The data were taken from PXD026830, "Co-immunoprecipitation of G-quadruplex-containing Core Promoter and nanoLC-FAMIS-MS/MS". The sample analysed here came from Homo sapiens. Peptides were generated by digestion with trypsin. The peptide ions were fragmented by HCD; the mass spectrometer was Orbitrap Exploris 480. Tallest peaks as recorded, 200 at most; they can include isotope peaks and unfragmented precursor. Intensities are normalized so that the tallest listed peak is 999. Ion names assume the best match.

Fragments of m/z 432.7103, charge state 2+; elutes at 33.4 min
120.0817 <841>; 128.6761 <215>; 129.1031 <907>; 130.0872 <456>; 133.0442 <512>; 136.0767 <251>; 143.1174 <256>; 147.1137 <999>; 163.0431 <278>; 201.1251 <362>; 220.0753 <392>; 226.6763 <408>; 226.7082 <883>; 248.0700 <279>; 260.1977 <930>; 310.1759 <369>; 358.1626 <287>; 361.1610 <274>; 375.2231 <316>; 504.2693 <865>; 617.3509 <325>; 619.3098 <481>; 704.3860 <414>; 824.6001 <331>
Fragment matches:
y1 +K: 147.1137
y2 +L: 260.1977
y3 +D: 375.2231
y4 +E: 504.2693
y5 +L: 617.3509
y6 +S: 704.3860
b2 +C(+57.02)S: 248.0700
b3 +L: 361.1610
y1-H2O: 129.1031
y1-NH3: 130.0872
a1: 133.0442
a2: 220.0753
int SL: 201.1251
int LED: 358.1626
Likeliest peptide: C(+57.02)SLEDLK - 99%
Modifications: carbamidomethylation on C1 | Elemental formula: C35H61N9O14S | Theoretical neutral mass: 863.4059 Da | Precursor error: +0.2 ppm | Share of listed intensity explained: 63% | Cleavages seen: 6 of 6 | Taxon: Homo sapiens | Order taken from the database: none